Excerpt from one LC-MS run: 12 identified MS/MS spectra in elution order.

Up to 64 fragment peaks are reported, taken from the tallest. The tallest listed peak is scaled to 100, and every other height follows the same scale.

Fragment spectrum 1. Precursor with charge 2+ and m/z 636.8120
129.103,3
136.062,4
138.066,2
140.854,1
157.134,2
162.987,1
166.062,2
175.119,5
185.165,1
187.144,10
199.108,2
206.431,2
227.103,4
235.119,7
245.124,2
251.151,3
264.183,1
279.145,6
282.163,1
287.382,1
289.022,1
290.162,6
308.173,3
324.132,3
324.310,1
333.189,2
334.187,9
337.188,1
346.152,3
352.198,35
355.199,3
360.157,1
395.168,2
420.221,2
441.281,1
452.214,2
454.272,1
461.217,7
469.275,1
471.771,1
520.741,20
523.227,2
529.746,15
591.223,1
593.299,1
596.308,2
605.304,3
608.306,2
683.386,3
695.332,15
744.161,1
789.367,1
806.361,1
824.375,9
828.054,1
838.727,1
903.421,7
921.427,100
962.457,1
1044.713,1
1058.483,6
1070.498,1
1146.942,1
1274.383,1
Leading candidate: TIHPESSTSASR (prob. 99%)
Calculated monoisotopic mass: 1271.6106 Da
Protein's organism: Homo sapiens
Marked peaks:
y1: 175.119
a2: 187.144
int. PE-CO: 199.108
int. PE: 227.103
int. HP: 235.119
y2-NH3: 245.124
int. IH: 251.151
y3: 333.189
b3-H2O: 334.187
b3: 352.198
y4: 420.221
y9-H2O++: 452.214
y9++: 461.217
y10-H2O++: 520.741
y10++: 529.746
y6: 608.306
y7: 695.332
y8-H2O: 806.361
y8: 824.375
y9-H2O: 903.421
y9: 921.427
y10: 1058.483

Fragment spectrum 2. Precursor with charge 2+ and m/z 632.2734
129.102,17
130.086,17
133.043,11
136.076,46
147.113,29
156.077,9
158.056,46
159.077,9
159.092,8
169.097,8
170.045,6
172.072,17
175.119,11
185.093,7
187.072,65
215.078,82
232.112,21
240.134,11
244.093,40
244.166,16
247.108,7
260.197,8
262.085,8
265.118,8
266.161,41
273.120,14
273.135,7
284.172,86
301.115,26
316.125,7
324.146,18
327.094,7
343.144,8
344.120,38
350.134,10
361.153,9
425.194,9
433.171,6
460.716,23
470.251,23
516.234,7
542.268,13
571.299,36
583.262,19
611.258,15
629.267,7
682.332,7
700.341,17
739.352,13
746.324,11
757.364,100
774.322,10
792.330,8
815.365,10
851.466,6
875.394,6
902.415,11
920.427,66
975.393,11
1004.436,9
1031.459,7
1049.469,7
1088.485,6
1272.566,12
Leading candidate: [Carbamyl]-GGGEYGETWHK (prob. 99%)
Calculated monoisotopic mass: 1262.5316 Da
Protein's organism: Homo sapiens
Marked peaks:
y1-H2O: 129.102
y1-NH3: 130.086
immonium Y: 136.076
y1: 147.113
b2: 158.056
int. GE-CO: 159.077
immonium W: 159.092
int. GE: 187.072
b3: 215.078
int. GGE: 244.093
y2-H2O: 266.161
y2: 284.172
a4: 316.125
int. WH: 324.146
b4: 344.120
int. GEY: 350.134
int. TWH: 425.194
y7++: 460.716
y3: 470.251
y8-H2O++: 516.234
y4: 571.299
y5-H2O: 682.332
y5: 700.341
y6-H2O: 739.352
y6: 757.364
y7-H2O: 902.415
y7: 920.427
y8-H2O: 1031.459
y8: 1049.469
y9-H2O: 1088.485

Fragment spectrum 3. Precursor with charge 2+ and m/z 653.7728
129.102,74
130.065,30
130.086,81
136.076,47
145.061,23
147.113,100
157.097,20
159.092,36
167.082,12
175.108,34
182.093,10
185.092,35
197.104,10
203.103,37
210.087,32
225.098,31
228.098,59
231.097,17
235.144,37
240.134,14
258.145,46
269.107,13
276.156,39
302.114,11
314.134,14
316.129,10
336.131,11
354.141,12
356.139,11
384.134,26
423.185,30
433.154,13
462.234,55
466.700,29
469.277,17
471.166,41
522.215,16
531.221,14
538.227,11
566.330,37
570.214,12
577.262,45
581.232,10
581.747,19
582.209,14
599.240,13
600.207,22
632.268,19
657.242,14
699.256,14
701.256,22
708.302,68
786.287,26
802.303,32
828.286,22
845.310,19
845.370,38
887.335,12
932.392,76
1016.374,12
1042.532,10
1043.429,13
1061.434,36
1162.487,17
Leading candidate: [Carbamyl]-TTESHMDWEK (prob. 99%)
Calculated monoisotopic mass: 1305.5296 Da
Protein's organism: Homo sapiens
Marked peaks:
y1-H2O: 129.102
y1-NH3: 130.086
b1: 145.061
y1: 147.113
immonium W: 159.092
int. SH-CO: 197.104
int. TE-CO: 203.103
int. SH: 225.098
b2-H2O: 228.098
int. TE: 231.097
y2-H2O: 258.145
int. HM: 269.107
y2: 276.156
int. DW: 302.114
int. WE: 316.129
int. ESH-H2O: 336.131
int. ESH: 354.141
int. SHM: 356.139
int. HMD: 384.134
y6++: 423.185
int. MDW: 433.154
y3: 462.234
y7++: 466.700
int. SHMD: 471.166
y8-H2O++: 522.215
y8++: 531.221
int. HMDW: 570.214
y4: 577.262
b5-H2O: 581.232
y9++: 581.747
b5: 599.240
y5: 708.302
b7: 845.310
y7: 932.392
y8-H2O: 1043.429
y8: 1061.434
y9: 1162.487

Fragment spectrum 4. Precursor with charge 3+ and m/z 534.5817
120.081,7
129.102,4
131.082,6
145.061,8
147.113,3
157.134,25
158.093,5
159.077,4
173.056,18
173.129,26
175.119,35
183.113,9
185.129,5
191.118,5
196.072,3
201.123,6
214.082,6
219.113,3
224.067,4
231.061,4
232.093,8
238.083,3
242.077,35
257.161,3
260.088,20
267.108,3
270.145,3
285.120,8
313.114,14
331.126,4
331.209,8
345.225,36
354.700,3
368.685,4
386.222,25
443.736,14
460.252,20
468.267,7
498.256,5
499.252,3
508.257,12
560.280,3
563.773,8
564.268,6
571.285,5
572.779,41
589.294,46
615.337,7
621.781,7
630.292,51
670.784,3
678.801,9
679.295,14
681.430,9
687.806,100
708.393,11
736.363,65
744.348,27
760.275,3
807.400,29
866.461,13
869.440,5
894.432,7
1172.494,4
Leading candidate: [Carbamyl]-AIDDEEDRFHGVR (prob. 99%)
Calculated monoisotopic mass: 1600.7230 Da
Protein's organism: Homo sapiens
Marked peaks:
immonium F: 120.081
y1-NH3: 158.093
y1: 175.119
int. DD: 231.061
y2-NH3: 257.161
y3: 331.209
y6++: 386.222
y7++: 443.736
y4: 468.267
int. RFHG: 498.256
y8-H2O++: 499.252
y8++: 508.257
y9-H2O++: 563.773
y9-NH3++: 564.268
y9++: 572.779
y5: 615.337
y10-NH3++: 621.781
y10++: 630.292
y11-H2O++: 678.801
y11-NH3++: 679.295
y11++: 687.806
y12++: 744.348
y7-NH3: 869.440

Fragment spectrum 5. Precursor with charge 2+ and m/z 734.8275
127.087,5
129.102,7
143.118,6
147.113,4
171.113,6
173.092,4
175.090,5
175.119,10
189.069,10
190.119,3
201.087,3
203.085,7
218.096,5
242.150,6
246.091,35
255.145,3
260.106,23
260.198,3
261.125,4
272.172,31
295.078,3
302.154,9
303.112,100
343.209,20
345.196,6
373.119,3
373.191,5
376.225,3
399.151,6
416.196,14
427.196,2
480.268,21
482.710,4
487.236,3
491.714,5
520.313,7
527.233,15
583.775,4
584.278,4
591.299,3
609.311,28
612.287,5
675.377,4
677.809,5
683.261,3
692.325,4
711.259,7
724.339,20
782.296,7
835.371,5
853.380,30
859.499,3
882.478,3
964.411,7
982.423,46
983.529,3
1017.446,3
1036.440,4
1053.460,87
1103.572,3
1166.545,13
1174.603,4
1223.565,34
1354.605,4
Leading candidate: [Carbamyl]-AMGLAEEDEHAPR (prob. 99%)
Calculated monoisotopic mass: 1467.6412 Da
Protein's organism: Homo sapiens
Marked peaks:
int. GL-CO: 143.118
int. GL: 171.113
int. AE-CO: 173.092
y1: 175.119
int. MG: 189.069
int. AE: 201.087
a2: 218.096
int. GLA: 242.150
b2: 246.091
y2-NH3: 255.145
y2: 272.172
int. MGL: 302.154
b3: 303.112
y3: 343.209
int. MGLA: 373.191
b4: 416.196
y7++: 427.196
y4: 480.268
y8-H2O++: 482.710
b5: 487.236
y8++: 491.714
y9++: 527.233
y10++: 583.775
y10++ iso1: 584.278
y5-H2O: 591.299
y5: 609.311
y11++: 612.287
y12++: 677.809
y6: 724.339
y7-H2O: 835.371
y7: 853.380
y8-H2O: 964.411
y8: 982.423
y9-NH3: 1036.440
y9: 1053.460
y10: 1166.545
y11: 1223.565
y12: 1354.605

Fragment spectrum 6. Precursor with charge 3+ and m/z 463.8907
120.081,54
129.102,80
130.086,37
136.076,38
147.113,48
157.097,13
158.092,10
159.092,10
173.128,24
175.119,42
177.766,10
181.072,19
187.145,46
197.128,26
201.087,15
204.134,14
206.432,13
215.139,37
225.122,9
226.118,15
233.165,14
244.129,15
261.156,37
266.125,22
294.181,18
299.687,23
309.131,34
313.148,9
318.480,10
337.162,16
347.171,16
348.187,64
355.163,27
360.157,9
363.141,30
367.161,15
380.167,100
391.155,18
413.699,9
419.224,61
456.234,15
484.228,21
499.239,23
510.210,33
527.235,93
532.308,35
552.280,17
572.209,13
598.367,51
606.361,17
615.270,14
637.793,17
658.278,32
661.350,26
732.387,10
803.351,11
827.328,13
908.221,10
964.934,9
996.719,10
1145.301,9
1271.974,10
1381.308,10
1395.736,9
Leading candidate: [Carbamyl]-HQAFMAELASNK (prob. 99%)
Calculated monoisotopic mass: 1388.6507 Da
Protein's organism: Homo sapiens
Marked peaks:
immonium F: 120.081
y1-H2O: 129.102
y1-NH3: 130.086
y1: 147.113
b1: 181.072
int. AE: 201.087
y2-NH3: 244.129
y2: 261.156
b2: 309.131
int. QAF: 347.171
y3: 348.187
b3-NH3: 363.141
b3: 380.167
y4: 419.224
a4: 499.239
b4-NH3: 510.210
b4: 527.235
y5: 532.308
b5: 658.278
y6: 661.350
y7: 732.387

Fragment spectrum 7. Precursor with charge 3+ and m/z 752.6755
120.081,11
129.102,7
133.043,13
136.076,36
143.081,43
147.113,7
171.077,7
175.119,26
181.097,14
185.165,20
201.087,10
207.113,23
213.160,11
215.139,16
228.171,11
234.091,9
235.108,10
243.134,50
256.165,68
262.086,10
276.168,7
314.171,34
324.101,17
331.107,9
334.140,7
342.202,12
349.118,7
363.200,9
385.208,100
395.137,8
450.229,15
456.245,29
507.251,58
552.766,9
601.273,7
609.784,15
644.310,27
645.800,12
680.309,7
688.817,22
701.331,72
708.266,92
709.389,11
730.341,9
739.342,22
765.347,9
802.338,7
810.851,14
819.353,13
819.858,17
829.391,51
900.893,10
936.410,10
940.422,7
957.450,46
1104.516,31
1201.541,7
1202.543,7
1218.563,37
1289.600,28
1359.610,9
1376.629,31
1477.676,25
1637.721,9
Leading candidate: [Carbamyl]-VIEAYC[Carbamidomethyl]TSANFQQGHGSSTR (prob. 99%)
Calculated monoisotopic mass: 2255.0025 Da
Protein's organism: Homo sapiens
Marked peaks:
immonium F: 120.081
immonium C(cam): 133.043
immonium Y: 136.076
b1: 143.081
y1: 175.119
int. EA: 201.087
int. AY-CO: 207.113
int. IE-CO: 215.139
a2: 228.171
int. C[Carbamidomethyl]T-CO: 234.091
int. AY: 235.108
int. IE: 243.134
b2: 256.165
int. C[Carbamidomethyl]T: 262.086
y2: 276.168
int. IEA: 314.171
int. YC[Carbamidomethyl]: 324.101
int. C[Carbamidomethyl]TS-H2O: 331.107
int. C[Carbamidomethyl]TS: 349.118
y3: 363.200
b3: 385.208
int. AYC[Carbamidomethyl]: 395.137
y4: 450.229
b4: 456.245
y5: 507.251
y10++: 552.766
y11-NH3++: 601.273
y11++: 609.784
y6: 644.310
y13-NH3++: 680.309
y13++: 688.817
y7: 701.331
y14-H2O++: 730.341
y14++: 739.342
y15-NH3++: 810.851
y15++: 819.353
y15++ iso1: 819.858
y8: 829.391
y16++: 900.893
y17++: 936.410
y9-NH3: 940.422
y9: 957.450
y10: 1104.516
y11-NH3: 1201.541
y11-NH3 iso1: 1202.543
y11: 1218.563
y12: 1289.600
y13-NH3: 1359.610
y13: 1376.629
y14: 1477.676
y15: 1637.721

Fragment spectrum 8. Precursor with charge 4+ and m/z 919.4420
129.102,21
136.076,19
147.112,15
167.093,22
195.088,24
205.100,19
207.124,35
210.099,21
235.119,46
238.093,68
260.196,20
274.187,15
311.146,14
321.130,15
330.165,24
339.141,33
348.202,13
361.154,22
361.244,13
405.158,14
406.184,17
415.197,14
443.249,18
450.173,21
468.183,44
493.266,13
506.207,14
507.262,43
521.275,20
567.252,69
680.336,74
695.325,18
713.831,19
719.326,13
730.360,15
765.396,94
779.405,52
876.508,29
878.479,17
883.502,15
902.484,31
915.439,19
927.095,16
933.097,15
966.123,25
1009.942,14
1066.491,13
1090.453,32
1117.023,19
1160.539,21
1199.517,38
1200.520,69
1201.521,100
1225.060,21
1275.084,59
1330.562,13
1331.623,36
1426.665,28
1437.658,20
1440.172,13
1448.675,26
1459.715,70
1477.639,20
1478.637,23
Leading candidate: [Carbamyl]-GHTEVIVPHLTESYNSHRDPPEEEIPFC[Carbamidomethyl]TLK (prob. 99%)
Calculated monoisotopic mass: 3673.7471 Da
Protein's organism: Homo sapiens
Marked peaks:
y1-H2O: 129.102
immonium Y: 136.076
y1: 147.112
int. PH-CO: 207.124
a2: 210.099
int. PH: 235.119
b2: 238.093
y2: 260.196
a3: 311.146
b3-H2O: 321.130
int. TEV: 330.165
b3: 339.141
int. PHL: 348.202
y3: 361.244
int. PFC[Carbamidomethyl]: 405.158
int. TEVI: 443.249
b4-H2O: 450.173
b4: 468.183
int. PFC[Carbamidomethyl]T: 506.207
b9++: 507.262
y4: 521.275
b5: 567.252
b6: 680.336
int. PPEEEI: 695.325
y12++: 730.360
y6: 765.396
b7: 779.405
y7: 878.479
b24+++: 933.097
y24+++: 966.123
y21++: 1275.084
y22++: 1331.623
y24-NH3++: 1440.172
y24++: 1448.675
y12: 1459.715

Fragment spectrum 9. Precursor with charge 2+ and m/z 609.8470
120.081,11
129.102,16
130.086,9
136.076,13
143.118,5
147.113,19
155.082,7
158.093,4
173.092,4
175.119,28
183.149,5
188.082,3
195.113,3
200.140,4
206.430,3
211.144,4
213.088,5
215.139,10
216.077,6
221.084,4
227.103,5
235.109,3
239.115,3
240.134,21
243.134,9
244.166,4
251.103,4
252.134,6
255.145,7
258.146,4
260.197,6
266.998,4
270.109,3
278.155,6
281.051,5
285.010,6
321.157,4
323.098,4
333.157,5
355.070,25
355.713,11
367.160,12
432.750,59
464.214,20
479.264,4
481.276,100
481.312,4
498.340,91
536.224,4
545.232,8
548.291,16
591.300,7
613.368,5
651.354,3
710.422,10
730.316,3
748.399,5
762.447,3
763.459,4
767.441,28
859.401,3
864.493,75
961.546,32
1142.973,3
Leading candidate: [Carbamyl]-TLPPGPDPLLR (prob. 99%)
Calculated monoisotopic mass: 1217.6768 Da
Protein's organism: Homo sapiens
Marked peaks:
int. PG: 155.082
y1-NH3: 158.093
y1: 175.119
int. LP-CO: 183.149
int. PP: 195.113
int. LP: 211.144
int. PD: 213.088
b2-H2O: 240.134
int. PPG: 252.134
b2: 258.146
int. GPD: 270.109
y6++: 355.713
int. PGPD: 367.160
y8++: 432.750
int. PPGPD: 464.214
y9++: 481.276
y4-NH3: 481.312
y4: 498.340
y5: 613.368
y6: 710.422
y7: 767.441
y8: 864.493
y9: 961.546

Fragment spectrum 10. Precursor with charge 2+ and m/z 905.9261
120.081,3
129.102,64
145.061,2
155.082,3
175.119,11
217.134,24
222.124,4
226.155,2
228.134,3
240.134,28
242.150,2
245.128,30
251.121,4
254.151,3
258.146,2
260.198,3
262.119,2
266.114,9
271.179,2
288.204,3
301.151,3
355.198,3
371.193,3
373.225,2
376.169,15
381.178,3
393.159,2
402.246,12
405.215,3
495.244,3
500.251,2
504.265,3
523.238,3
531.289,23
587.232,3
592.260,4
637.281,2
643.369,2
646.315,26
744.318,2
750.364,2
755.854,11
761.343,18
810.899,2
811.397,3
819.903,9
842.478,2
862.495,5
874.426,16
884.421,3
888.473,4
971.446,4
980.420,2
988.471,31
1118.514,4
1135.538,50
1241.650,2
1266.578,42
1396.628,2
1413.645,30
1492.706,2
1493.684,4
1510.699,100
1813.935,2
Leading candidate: [Carbamyl]-EKPFMFNLDDENIR (prob. 99%)
Calculated monoisotopic mass: 1809.8356 Da
Protein's organism: Homo sapiens
Marked peaks:
immonium F: 120.081
a1: 145.061
y1: 175.119
int. PF-CO: 217.134
int. KP: 226.155
int. NL: 228.134
int. PF: 245.128
int. FN: 262.119
y2-NH3: 271.179
y2: 288.204
b2: 301.151
int. KPF: 373.225
int. PFM: 376.169
b3-NH3: 381.178
int. MFN: 393.159
y3: 402.246
int. KPFM: 504.265
int. PFMF: 523.238
y4: 531.289
int. PFMFN: 637.281
y5: 646.315
y6-NH3: 744.318
int. PFMFNL: 750.364
y12++: 755.854
y6: 761.343
y13-H2O++: 810.899
y13-H2O++ iso1: 811.397
y13++: 819.903
y7: 874.426
y8-NH3: 971.446
y8: 988.471
y9-NH3: 1118.514
y9: 1135.538
y10: 1266.578
y11-NH3: 1396.628
y11: 1413.645
y12-NH3: 1493.684
y12: 1510.699

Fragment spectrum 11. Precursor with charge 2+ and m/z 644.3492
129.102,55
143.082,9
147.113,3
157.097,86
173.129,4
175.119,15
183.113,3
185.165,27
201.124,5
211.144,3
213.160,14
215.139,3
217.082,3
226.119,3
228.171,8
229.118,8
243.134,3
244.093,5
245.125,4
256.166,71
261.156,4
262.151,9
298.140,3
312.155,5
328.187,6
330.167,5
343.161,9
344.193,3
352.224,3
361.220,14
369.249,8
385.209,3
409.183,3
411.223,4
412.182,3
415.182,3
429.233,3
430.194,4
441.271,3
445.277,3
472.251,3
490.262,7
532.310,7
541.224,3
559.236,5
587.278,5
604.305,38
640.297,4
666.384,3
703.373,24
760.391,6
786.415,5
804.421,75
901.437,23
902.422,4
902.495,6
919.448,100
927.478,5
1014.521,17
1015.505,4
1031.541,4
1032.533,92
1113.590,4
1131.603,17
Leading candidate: [Carbamyl]-LVLDTVNEVSR (prob. 99%)
Calculated monoisotopic mass: 1286.6830 Da
Protein's organism: Homo sapiens
Marked peaks:
a1: 129.102
b1: 157.097
int. TV-CO: 173.129
y1: 175.119
int. TV-H2O: 183.113
int. VL-CO: 185.165
int. TV: 201.124
int. VL: 213.160
int. DT: 217.082
a2: 228.171
int. LD: 229.118
int. NE: 244.093
y2-NH3: 245.125
b2: 256.166
y2: 262.151
int. LDT-H2O: 312.155
int. VLD: 328.187
int. LDT: 330.167
int. VNE: 343.161
y3-NH3: 344.193
y3: 361.220
b3: 369.249
int. VLDT: 429.233
int. DTVN: 430.194
y4-H2O: 472.251
y4: 490.262
y5-NH3: 587.278
y5: 604.305
b6-H2O: 666.384
y6: 703.373
y7-H2O: 786.415
y7: 804.421
y8-H2O: 901.437
y8-NH3: 902.422
y8: 919.448
b8: 927.478
y9-H2O: 1014.521
y9-NH3: 1015.505
y9: 1032.533
y10: 1131.603

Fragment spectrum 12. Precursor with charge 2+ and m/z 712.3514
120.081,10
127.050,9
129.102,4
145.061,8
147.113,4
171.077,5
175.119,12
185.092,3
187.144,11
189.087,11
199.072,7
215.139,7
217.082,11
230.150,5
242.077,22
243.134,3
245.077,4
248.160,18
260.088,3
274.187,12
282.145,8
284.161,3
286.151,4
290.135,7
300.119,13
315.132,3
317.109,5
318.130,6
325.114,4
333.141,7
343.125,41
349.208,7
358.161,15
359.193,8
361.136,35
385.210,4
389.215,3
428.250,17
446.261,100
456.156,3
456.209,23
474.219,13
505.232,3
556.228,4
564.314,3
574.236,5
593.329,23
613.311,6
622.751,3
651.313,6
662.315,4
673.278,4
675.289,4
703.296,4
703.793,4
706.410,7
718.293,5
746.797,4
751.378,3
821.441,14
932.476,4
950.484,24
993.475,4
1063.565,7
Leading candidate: [Carbamyl]-TDTLEDLFPTTK (prob. 99%)
Calculated monoisotopic mass: 1422.6878 Da
Protein's organism: Homo sapiens
Marked peaks:
immonium F: 120.081
y1-H2O: 129.102
b1: 145.061
y1: 147.113
int. TL-CO: 187.144
int. DT-CO: 189.087
int. DT-H2O: 199.072
int. TL: 215.139
int. DT: 217.082
y2-H2O: 230.150
b2-H2O: 242.077
int. LE: 243.134
int. ED: 245.077
y2: 248.160
b2: 260.088
a3: 333.141
b3-H2O: 343.125
y3: 349.208
int. LED: 358.161
b3: 361.136
y4-H2O: 428.250
y4: 446.261
b4-H2O: 456.209
b4: 474.219
int. EDLF: 505.232
y5: 593.329
y6: 706.410
b6: 718.293
y7: 821.441
y8-H2O: 932.476
y8: 950.484
y9: 1063.565

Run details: The sample was taken from Homo sapiens. The sample: clinical group: histologically normal; time: adult; material: CD4+ T cells; extract: basic reversed-phase peptide fractionation; method: basic reversed-phase fractionation, LTQ Orbitrap Elite; fraction: 08. Proteins were proteolysed with trypsin. Fragmented by HCD.